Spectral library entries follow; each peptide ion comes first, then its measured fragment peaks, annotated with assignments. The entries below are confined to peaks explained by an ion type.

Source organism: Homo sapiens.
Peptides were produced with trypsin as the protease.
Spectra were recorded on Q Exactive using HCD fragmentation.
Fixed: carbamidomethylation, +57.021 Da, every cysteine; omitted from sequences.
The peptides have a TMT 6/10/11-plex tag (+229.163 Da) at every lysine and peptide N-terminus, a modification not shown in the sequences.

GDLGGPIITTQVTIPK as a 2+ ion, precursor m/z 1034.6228
mz:473.329 int:1.00 <y2>
mz:230.170 int:0.58 <tag ion>
mz:839.483 int:0.37 <b7>
mz:952.567 int:0.25 <b8>
mz:402.219 int:0.23 <b2>
mz:629.346 int:0.20 <b5>
mz:811.490 int:0.17 <a7>
mz:376.276 int:0.16 <y1>
mz:572.327 int:0.09 <b4>
mz:1282.725 int:0.09 <b11>
mz:1053.617 int:0.08 <b9>
mz:1381.788 int:0.08 <b12>
mz:1482.841 int:0.08 <b13>
mz:515.303 int:0.07 <b3>
mz:687.462 int:0.07 <y4>
mz:586.416 int:0.07 <y3>
Estimated probability: 0.99